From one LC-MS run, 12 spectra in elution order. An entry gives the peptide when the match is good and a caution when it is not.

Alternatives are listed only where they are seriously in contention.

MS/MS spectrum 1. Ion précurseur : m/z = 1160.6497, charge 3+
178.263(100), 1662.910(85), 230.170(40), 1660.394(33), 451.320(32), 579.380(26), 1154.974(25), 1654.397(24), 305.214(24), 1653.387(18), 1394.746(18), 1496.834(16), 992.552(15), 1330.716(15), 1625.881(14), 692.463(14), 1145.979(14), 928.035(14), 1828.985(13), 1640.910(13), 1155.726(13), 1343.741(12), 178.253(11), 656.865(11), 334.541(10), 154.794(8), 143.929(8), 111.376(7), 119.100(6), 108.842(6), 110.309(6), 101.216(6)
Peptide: [+304.2071]-GK[+304.2071]QTMQVDEHARPQ[+0.9840]TTLEQLQK[+304.2071] (40%); or [+304.2071]-GK[+304.2071]QTMQVDEHARPQTTLEQLQK[+304.2071] as its M+1 isotope (25%); or [+304.2071]-GK[+304.2071]QTMQVDEHARPQTTLEQ[+0.9840]LQK[+304.2071] (15%); or something unlisted (20%)
Marked peaks (top candidate): 305.214 = cleaved tag; 451.320 = y1; 579.380 = y2; 692.463 = y3; 928.035 = y13++; 992.552 = y14++; 1154.974 = precursor-NH3+++; 1330.716 = b18++; 1394.746 = b19++; 1496.834 = b8; 1625.881 = b9

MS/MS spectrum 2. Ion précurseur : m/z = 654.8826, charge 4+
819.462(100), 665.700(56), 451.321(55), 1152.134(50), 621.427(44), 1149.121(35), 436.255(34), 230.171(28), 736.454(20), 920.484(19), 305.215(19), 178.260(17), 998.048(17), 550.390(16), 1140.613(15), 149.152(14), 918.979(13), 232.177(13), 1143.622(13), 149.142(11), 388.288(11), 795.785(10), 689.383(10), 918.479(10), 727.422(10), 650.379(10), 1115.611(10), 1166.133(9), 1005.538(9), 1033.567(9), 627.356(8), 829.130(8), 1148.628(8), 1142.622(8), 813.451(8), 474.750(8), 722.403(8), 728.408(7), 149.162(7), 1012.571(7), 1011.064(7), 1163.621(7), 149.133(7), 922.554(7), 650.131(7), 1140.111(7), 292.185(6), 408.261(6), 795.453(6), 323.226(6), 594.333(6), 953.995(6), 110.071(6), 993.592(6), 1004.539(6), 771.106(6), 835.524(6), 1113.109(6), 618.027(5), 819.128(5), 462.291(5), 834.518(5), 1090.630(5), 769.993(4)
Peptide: [+304.2071]-MPSGRDELK[+304.2071]ASVDAVK[+304.2071] as its M+1 isotope (99%)
Monoisotopic mass: 2614.4934 Da
Share of listed intensity explained: 41%
Taxon: Mus musculus
Marked peaks: 305.215 = cleaved tag; 408.261 = a1; 436.255 = b1; 451.321 = y1; 474.750 = b6++; 550.390 = y2; 594.333 = b11+++; 621.427 = y3; 627.356 = b12+++; 650.131 = precursor-H2O++++; 650.379 = precursor-NH3++++; 665.700 = b13+++; 689.383 = b14+++; 722.403 = b15+++; 727.422 = y15+++; 736.454 = y4; 769.993 = y9++; 834.518 = y10++; 835.524 = y5; 922.554 = y6; 993.592 = y7; 998.048 = b13++; 1033.567 = b14++; 1090.630 = y15++

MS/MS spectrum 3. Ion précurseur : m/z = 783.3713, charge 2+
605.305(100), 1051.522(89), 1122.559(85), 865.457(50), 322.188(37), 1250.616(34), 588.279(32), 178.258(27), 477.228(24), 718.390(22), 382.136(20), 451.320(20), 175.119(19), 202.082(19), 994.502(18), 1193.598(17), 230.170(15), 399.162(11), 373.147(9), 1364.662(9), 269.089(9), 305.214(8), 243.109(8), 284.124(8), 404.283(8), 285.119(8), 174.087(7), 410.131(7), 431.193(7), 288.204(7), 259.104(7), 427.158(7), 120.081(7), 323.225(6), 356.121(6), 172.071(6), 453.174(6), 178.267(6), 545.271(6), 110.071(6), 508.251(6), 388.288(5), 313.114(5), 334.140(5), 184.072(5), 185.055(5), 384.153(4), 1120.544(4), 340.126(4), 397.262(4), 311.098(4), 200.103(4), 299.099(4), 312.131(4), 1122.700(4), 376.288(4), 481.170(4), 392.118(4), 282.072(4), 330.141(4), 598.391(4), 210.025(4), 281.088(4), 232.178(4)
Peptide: NSNGAAGEFLPGEFR (99%)
Monoisotopic mass: 1564.7270 Da
Share of listed intensity explained: 71%
Taxon: Mus musculus
Marked peaks: 120.081 = imm F; 172.071 = int NG; 174.087 = a2; 175.119 = y1; 184.072 = b2-H2O; 185.055 = b2-NH3; 200.103 = int GAA; 202.082 = b2; 243.109 = int NGA; 259.104 = int SNG; 284.124 = int PGE; 299.099 = b3-NH3; 322.188 = y2; 330.141 = int SNGA; 334.140 = int GEF; 356.121 = b4-NH3; 373.147 = b4; 427.158 = b5-NH3; 431.193 = int PGEF; 508.251 = y4; 588.279 = y5-NH3; 605.305 = y5; 718.390 = y6; 865.457 = y7; 994.502 = y8; 1051.522 = y9; 1122.559 = y10; 1193.598 = y11; 1250.616 = y12; 1364.662 = y13

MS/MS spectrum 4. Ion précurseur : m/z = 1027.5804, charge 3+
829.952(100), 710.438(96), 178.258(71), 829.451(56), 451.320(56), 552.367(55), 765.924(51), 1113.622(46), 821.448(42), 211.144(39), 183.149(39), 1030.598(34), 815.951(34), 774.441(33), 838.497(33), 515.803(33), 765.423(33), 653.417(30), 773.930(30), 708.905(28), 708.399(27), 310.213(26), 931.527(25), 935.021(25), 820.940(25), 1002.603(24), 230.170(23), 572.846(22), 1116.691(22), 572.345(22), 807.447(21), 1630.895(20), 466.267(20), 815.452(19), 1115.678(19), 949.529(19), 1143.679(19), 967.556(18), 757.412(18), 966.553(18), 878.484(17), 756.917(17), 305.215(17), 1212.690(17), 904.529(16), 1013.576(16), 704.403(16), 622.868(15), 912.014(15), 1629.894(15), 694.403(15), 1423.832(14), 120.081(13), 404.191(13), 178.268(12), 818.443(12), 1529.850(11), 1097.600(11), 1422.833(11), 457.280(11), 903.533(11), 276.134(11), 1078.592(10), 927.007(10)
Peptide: [+304.2071]-RNENLVITGNNQPIVFQQGTTK[+304.2071] as its M+1 isotope (85%); or something unlisted (15%)
Monoisotopic mass: 3078.7071 Da
Share of listed intensity explained: 73%
Taxon: Mus musculus
Marked peaks: 120.081 = imm F; 183.149 = int PI-CO; 211.144 = int PI; 276.134 = int FQ; 305.215 = cleaved tag; 310.213 = int PIV; 404.191 = int FQQ; 451.320 = y1; 457.280 = int PIVF; 466.267 = b5++; 515.803 = b6++; 552.367 = y2; 572.345 = b7++; 572.846 = b7++ isotope; 622.868 = b8++; 653.417 = y3; 704.403 = b3; 708.399 = b10++; 708.905 = b10++ isotope; 710.438 = y4; 765.423 = b11++; 765.924 = b11++ isotope; 818.443 = b4; 820.940 = b12-NH3++; 821.448 = b12-NH3++ isotope; 829.451 = b12++; 829.952 = b12++ isotope; 838.497 = y5; 903.533 = a5; 904.529 = a5 isotope; 931.527 = b5; 949.529 = y6-NH3; 966.553 = y6; 967.556 = y6 isotope; 1002.603 = a6; 1013.576 = b6-NH3; 1030.598 = b6; 1113.622 = y7; 1143.679 = b7; 1212.690 = y8; 1422.833 = y10; 1423.832 = y10 isotope; 1529.850 = b11

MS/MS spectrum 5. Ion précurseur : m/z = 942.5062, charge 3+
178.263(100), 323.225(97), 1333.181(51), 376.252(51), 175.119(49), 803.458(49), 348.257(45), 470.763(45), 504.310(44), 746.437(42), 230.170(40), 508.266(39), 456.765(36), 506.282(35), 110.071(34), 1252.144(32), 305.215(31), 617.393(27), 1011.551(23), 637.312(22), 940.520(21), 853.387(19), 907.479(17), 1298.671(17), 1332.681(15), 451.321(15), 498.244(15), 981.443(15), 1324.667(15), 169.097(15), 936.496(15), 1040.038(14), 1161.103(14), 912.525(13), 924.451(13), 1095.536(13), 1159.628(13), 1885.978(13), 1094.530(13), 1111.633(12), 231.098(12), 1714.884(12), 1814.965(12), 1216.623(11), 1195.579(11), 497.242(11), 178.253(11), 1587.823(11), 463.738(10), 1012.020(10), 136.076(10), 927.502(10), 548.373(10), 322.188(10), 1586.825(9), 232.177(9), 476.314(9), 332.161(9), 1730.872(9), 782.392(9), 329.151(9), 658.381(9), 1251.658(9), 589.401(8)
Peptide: [+304.2071]-AQELQHPEFARAGQQAGLQVWR as its M+1 isotope (75%); or something unlisted (25%)
Marked peaks: 110.071 = imm H; 175.119 = y1; 305.215 = cleaved tag; 348.257 = a1; 376.252 = b1; 476.314 = a2; 504.310 = b2; 506.282 = b6++; 746.437 = b4; 907.479 = y16++; 936.496 = precursor-NH3+++; 1011.551 = b6; 1040.038 = y18++; 1161.103 = y20++; 1216.623 = y21-NH3++

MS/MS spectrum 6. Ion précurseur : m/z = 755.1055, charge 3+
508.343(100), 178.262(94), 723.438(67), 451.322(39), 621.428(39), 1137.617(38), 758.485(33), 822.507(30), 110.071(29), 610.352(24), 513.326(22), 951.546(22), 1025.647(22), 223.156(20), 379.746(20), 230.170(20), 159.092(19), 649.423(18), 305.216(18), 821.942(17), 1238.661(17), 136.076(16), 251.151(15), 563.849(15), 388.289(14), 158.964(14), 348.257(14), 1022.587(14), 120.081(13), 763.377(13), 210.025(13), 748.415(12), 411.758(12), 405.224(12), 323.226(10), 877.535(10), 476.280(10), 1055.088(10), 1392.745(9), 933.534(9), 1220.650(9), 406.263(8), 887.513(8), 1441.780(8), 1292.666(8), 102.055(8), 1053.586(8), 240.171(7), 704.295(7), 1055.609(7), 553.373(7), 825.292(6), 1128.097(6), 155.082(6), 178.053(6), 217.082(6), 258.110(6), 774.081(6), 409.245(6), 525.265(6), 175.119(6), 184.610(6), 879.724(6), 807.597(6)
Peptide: [+304.2071]-TGFIVEADTPGIHIGK[+304.2071] (99%)
Monoisotopic mass: 2262.2869 Da
Share of listed intensity explained: 61%
Taxon: Mus musculus
Peptide ends: one end was not made by the enzyme
Marked peaks: 102.055 = imm E; 110.071 = imm H; 120.081 = imm F; 155.082 = int PG; 217.082 = int DT; 223.156 = int IH-CO; 251.151 = int IH; 305.216 = cleaved tag; 379.746 = y4++; 405.224 = int PGIH; 406.263 = b1; 451.322 = y1; 508.343 = y2; 513.326 = y7++; 563.849 = y8++; 610.352 = b3; 621.428 = y3; 723.438 = b4; 758.485 = y4; 821.942 = b13++; 822.507 = b5; 933.534 = b6-H2O; 951.546 = b6; 1022.587 = b7; 1025.647 = y7; 1137.617 = b8; 1220.650 = b9-H2O; 1238.661 = b9; 1392.745 = b11

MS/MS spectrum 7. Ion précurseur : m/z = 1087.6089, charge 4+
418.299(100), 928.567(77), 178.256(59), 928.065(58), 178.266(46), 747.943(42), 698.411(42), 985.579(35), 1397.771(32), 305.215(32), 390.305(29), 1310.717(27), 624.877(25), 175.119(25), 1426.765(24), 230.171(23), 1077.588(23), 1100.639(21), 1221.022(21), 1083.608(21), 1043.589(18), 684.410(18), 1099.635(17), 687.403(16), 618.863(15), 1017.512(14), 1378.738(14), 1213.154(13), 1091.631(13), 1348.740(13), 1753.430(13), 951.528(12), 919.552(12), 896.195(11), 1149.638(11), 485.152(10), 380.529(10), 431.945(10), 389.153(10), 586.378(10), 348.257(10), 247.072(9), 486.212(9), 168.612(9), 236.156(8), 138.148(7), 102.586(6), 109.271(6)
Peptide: [+304.2071]-LPGDK[+304.2071]EFVPWQQDLDDSVK[+304.2071]PAQQARPTVIR as its M+1 isotope (85%); or something unlisted (15%)
Monoisotopic mass: 4345.4004 Da
Share of listed intensity explained: 51%
Taxon: Mus musculus
Marked peaks: 175.119 = y1; 305.215 = cleaved tag; 390.305 = a1; 418.299 = b1; 618.863 = y11++; 624.877 = b6++; 687.403 = b4; 698.411 = b7++; 747.943 = b8++; 919.552 = y14-NH3++; 928.065 = y14++; 928.567 = y14++ isotope; 985.579 = y15++; 1099.635 = y17++; 1426.765 = y22++

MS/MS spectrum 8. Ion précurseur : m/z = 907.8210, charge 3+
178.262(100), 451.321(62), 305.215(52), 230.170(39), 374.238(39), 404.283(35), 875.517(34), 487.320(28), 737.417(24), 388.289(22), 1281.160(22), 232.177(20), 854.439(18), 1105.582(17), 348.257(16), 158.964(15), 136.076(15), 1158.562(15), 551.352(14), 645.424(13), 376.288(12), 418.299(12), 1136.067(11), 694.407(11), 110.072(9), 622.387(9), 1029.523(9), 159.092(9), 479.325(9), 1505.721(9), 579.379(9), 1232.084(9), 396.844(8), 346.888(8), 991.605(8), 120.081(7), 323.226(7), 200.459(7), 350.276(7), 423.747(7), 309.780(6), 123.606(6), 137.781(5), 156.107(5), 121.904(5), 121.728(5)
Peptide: [+304.2071]-VFADYEEYIK[+304.2071]C[+57.0215]QDK[+304.2071] as its M+1 isotope (99%)
Monoisotopic mass: 2719.4349 Da
Share of listed intensity explained: 35%
Taxon: Mus musculus
Marked peaks: 120.081 = imm F; 136.076 = imm Y; 305.215 = cleaved tag; 376.288 = a1; 404.283 = b1; 451.321 = y1; 551.352 = b2; 622.387 = b3; 694.407 = y3; 737.417 = b4; 854.439 = y4; 1029.523 = b6; 1158.562 = b7

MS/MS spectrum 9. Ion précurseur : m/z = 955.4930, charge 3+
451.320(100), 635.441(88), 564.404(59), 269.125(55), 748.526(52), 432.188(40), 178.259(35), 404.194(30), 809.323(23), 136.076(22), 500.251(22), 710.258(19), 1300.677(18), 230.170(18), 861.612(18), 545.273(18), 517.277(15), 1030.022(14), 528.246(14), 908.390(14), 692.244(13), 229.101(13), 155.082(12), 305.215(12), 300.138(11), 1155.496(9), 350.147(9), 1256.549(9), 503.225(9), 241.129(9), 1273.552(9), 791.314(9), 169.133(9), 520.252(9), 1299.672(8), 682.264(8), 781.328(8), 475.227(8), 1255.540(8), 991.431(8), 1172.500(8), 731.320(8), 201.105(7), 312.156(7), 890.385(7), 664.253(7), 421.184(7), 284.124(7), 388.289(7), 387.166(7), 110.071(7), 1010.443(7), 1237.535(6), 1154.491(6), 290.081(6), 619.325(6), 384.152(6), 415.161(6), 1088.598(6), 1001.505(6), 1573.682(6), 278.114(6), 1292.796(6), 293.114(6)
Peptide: EC[+57.0215]PEGHVVTYTPMAPGNYLIAIK[+304.2071] (99%)
Monoisotopic mass: 2863.4573 Da
Share of listed intensity explained: 69%
Taxon: Mus musculus
Marked peaks: 110.071 = imm H; 136.076 = imm Y; 155.082 = int PG; 201.105 = int PM-CO; 229.101 = int PM; 269.125 = int PGN; 278.114 = int NY; 284.124 = int PEG; 290.081 = b2; 300.138 = int PMA; 305.215 = cleaved tag; 421.184 = int PEGH; 432.188 = int PGNY; 451.320 = y1; 520.252 = int PEGHV; 545.273 = int PGNYL; 564.404 = y2; 619.325 = int PEGHVV; 635.441 = y3; 682.264 = a6; 692.244 = b6-H2O; 710.258 = b6; 748.526 = y4; 781.328 = a7; 791.314 = b7-H2O; 809.323 = b7; 861.612 = y5; 890.385 = b8-H2O; 908.390 = b8; 991.431 = b9-H2O; 1154.491 = b10-H2O; 1172.500 = b10; 1255.540 = b11-H2O; 1256.549 = b11-H2O isotope; 1273.552 = b11; 1292.796 = y9

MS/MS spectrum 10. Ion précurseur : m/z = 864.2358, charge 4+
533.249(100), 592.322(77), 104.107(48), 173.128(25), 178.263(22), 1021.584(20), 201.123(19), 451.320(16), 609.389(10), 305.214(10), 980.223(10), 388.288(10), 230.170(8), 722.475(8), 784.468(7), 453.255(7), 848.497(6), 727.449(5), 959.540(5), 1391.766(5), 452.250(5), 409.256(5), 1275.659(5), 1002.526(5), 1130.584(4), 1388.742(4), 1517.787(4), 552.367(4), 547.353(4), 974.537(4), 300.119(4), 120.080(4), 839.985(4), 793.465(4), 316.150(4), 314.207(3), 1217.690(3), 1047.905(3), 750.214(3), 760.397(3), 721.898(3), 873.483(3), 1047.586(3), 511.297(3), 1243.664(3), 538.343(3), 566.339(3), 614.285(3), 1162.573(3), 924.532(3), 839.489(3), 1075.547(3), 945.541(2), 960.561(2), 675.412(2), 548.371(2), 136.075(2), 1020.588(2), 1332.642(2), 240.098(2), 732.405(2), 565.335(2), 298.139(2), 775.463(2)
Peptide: SLLSDPTYRELIEQLQNK[+304.2071]PSDLGTK[+304.2071] (99%)
Monoisotopic mass: 3452.9012 Da
Share of listed intensity explained: 35%
Taxon: Mus musculus
Marked peaks: 136.075 = imm Y; 173.128 = a2; 201.123 = b2; 298.139 = int LSD-H2O; 300.119 = int SDP; 305.214 = cleaved tag; 314.207 = b3; 316.150 = int LSD; 451.320 = y1; 511.297 = y7++; 552.367 = y2; 609.389 = y3; 675.412 = int QNK[+304.2071]; 722.475 = y4; 727.449 = y8++; 760.397 = int PTYREL; 775.463 = y9-H2O++; 784.468 = y9++; 839.489 = y10-H2O++; 839.985 = y10-NH3++; 848.497 = y10++; 924.532 = y6; 960.561 = y12-NH3++; 980.223 = y20+++; 1021.584 = y7; 1162.573 = b10; 1275.659 = b11; 1388.742 = b12; 1517.787 = b13

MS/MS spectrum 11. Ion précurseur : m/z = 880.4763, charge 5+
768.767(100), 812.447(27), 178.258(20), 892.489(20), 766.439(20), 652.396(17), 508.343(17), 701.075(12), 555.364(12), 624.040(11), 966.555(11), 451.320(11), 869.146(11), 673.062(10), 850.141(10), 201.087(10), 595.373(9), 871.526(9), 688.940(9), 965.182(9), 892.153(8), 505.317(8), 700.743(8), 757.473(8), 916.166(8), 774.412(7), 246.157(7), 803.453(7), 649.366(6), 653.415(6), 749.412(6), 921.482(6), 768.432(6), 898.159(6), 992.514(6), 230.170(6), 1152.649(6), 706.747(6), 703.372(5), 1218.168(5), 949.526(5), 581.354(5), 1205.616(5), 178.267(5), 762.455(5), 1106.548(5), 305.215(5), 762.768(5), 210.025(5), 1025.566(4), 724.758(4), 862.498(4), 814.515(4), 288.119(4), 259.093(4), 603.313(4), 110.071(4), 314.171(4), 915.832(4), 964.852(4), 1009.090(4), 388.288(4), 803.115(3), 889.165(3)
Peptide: unknown

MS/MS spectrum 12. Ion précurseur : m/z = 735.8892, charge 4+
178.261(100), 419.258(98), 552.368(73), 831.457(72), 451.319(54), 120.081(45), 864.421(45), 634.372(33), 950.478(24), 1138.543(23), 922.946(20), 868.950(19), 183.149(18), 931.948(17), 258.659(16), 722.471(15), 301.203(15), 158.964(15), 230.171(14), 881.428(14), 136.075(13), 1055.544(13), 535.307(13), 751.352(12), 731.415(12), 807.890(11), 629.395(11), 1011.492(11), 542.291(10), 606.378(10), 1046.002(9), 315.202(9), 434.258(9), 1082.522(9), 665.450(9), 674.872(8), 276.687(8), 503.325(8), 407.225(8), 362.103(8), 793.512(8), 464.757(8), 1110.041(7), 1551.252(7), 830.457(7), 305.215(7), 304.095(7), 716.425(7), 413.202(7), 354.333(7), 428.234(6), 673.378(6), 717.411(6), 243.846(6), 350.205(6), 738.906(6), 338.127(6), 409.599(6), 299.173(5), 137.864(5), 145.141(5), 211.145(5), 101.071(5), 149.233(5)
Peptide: no reliable match

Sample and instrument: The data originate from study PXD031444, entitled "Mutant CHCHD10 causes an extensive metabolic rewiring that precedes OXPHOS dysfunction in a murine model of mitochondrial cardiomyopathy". Sample: Mus musculus. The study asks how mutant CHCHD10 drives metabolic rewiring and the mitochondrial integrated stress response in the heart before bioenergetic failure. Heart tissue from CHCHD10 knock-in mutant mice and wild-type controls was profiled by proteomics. Sample conditions: material: heart. Proteolytic enzyme: trypsin. MS instrument: Orbitrap Fusion Lumos | fragmentation: HCD.